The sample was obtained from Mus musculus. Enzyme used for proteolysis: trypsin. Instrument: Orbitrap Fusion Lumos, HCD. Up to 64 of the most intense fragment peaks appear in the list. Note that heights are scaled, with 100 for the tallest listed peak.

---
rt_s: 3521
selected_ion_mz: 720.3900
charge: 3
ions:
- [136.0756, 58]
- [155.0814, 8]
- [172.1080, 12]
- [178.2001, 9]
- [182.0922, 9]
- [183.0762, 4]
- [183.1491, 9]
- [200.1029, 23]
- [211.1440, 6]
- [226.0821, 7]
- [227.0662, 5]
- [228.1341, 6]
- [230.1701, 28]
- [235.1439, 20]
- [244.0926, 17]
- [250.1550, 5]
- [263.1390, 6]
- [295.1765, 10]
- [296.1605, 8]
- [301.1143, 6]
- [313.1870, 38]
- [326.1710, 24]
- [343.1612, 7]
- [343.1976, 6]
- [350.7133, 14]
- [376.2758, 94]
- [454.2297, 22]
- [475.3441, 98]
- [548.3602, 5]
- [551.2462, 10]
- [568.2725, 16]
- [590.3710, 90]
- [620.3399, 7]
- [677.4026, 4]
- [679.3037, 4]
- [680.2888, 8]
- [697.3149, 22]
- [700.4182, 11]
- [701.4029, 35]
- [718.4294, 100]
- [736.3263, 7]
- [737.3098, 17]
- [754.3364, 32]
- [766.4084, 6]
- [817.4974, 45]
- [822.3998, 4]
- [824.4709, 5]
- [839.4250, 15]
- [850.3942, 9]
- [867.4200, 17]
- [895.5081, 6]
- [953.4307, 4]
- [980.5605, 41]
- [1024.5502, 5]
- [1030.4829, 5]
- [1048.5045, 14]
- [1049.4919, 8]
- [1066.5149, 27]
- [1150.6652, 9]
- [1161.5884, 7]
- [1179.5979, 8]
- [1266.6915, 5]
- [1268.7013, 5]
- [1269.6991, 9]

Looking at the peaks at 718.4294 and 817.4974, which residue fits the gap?
The observed gap, 99.0680, agrees with the residue mass of valine (V), 99.0684.

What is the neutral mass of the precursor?
2158.148 Da, from (m/z − 1.00728) × 3.

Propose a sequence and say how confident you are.
QAIPLDQNEGIYVQDVK[+229.1629]
Conf.: high

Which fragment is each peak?
718.4294 (y4); 475.3441 (y2); 376.2758 (y1); 590.3710 (y3); 136.0756 (imm Y); 817.4974 (y5); 980.5605 (y6); 313.1870 (b3); 701.4029 (y4-17); 230.1701 (whole tag); 1066.5149 (b10); 326.1710 (internal PLD); 200.1029 (b2); 697.3149 (internal PLDQNE); 454.2297 (internal PLDQ); 235.1439 (internal YV-28); 244.0926 (internal DQ); 568.2725 (internal PLDQN); 350.7133 (y4-18^2); 1048.5045 (b10-18); 172.1080 (a2); 700.4182 (y4-18); 295.1765 (b3-18); 1150.6652 (y8); 182.0922 (b2-18); 183.1491 (internal IP-28); 1179.5979 (b11); 1049.4919 (b10-17); 296.1605 (b3-17); 1161.5884 (b11-18); 620.3399 (b6-18); 343.1612 (internal VQD); 263.1390 (internal YV); 766.4084 (b7); 211.1440 (internal IP); 228.1341 (internal VQ); 301.1143 (internal NEG); 183.0762 (b2-17)

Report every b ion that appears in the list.
b2, b3, b7, b10 and b11.

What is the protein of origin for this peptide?
Major vault protein (Mvp, Q9EQK5), residues 378 to 394.

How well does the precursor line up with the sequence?
m/z calculated: 720.3897. Resulting error: +0.4 ppm.